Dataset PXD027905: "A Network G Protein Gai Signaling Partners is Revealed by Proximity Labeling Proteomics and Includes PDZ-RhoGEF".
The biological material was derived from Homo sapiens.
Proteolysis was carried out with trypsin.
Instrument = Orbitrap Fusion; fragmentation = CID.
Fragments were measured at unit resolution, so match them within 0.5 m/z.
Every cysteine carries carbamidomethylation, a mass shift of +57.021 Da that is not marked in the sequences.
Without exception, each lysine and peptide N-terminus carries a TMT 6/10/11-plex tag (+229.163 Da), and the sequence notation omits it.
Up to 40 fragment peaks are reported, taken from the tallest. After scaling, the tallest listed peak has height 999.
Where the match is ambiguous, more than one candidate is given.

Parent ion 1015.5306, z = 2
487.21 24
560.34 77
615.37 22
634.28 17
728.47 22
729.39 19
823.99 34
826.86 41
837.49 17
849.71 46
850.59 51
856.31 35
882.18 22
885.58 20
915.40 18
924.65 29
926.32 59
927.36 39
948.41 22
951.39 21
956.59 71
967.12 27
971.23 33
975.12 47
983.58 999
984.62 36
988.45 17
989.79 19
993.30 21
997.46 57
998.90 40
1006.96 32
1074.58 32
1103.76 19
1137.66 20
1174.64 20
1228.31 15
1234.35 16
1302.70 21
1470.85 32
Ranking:
1. QEQIQAM[+15.9949]PLADSQAVR (prob. 90%)
Elemental formula: C82[13C]4H145N24[15N]O29S; Calculated monoisotopic mass: 2029.0465 Da; Error: +0.1 ppm; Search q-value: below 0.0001; Source protein: Plectin (PLEC, Q15149); Location: 1367-1382; Species: Homo sapiens; Observed mass: 2029.047 Da
Peak identities:
mz,ion
487.21,b2+
560.34,y5+
615.37,b3+
728.47,b4+
956.59,y9+
1074.58,b7+
1174.64,y11+
1302.70,y12+
1470.85,b11+